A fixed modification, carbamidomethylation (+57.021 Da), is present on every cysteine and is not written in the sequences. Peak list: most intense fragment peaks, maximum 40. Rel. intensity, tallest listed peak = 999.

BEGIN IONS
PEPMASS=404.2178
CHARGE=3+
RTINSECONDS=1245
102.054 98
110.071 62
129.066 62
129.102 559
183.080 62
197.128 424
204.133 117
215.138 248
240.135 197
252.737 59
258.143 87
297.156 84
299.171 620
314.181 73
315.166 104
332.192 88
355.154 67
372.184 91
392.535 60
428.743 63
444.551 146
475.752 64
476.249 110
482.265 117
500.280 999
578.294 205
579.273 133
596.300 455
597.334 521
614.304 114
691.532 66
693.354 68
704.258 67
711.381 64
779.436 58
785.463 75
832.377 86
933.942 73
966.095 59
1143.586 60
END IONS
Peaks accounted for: 204.133 y_2+ +GK | 332.192 y_3+ +Q | 597.334 y_6+ +PPA | 299.171 y_6++ | 711.381 y_7+ +N | 500.280 b_4+ | 614.304 b_5+ +N | 129.102 y_1-H2O+ | 314.181 y_3-H2O+ | 315.166 y_3-NH3+ | 475.752 y_9-H2O++ | 476.249 y_9-NH3++ | 482.265 b_4-H2O+ | 596.300 b_5-H2O+ | 693.354 b_6-H2O+ | 102.054 a_1+ | 215.138 a_2+ | 240.135 internal-EK-H2O | 258.143 internal-EK | 297.156 internal-PAQ | 372.184 internal-EKN
Candidate sequences:
  EIEKNPPAQGK, 90%
Mods: none
Elemental formula: C52H87N15O18
Error: -3.1 ppm
Bond coverage: 4 of 10
Order not fixed by the main ion series: E1-K4, P6-A8, G10-K11

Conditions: The analysed material came from Homo sapiens. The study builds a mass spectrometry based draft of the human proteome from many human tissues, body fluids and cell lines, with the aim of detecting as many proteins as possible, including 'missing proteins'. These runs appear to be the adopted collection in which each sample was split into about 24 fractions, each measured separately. The proteins were cleaved with trypsin. Ion dissociation was performed by HCD.